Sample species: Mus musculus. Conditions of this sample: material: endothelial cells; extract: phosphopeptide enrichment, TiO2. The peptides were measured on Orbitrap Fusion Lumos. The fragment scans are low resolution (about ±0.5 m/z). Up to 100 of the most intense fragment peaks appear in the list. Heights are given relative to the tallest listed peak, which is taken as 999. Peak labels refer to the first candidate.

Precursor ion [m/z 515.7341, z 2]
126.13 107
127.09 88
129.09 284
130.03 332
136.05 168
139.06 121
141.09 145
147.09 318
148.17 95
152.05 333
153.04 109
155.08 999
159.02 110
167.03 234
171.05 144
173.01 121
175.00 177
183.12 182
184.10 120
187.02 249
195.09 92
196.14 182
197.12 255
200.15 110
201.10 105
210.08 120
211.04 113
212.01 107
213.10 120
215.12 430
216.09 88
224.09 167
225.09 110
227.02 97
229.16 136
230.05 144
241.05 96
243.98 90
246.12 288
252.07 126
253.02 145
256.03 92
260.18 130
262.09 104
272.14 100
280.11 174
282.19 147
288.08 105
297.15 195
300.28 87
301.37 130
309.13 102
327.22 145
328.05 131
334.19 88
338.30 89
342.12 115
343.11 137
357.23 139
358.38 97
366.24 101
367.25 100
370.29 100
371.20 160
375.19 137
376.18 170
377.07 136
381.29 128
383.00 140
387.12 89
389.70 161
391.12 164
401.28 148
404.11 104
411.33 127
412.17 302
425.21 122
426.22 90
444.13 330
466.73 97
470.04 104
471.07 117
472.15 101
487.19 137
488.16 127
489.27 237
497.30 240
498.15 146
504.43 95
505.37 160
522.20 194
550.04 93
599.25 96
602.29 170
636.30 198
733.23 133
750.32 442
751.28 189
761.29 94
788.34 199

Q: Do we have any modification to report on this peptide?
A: Yes, specifically phosphorylation on S1.

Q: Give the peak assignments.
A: 147.09 (y1+) | 246.12 (y2+) | 375.19 (y3+) | 522.20 (y4+) | 636.30 (y5+) | 750.32 (y6+) | 129.09 (y1-H2O+) | 130.03 (y1-NH3+) | 183.12 (b2-H3PO4+) | 297.15 (b3-H3PO4+) | 253.02 (a2+) | 751.28 (y6+ 13C)

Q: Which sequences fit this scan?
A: S(+79.97)INNFEVK
ID confidence: very high, 99%

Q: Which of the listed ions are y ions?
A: y1, y2, y3, y4, y5 and y6.

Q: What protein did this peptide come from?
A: Caspase-3 (Casp3, P70677), residues 12 to 19.

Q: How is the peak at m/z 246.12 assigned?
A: At m/z 246.12 the ion is y2+, which denotes the last 2 residues (VK), charge 1+.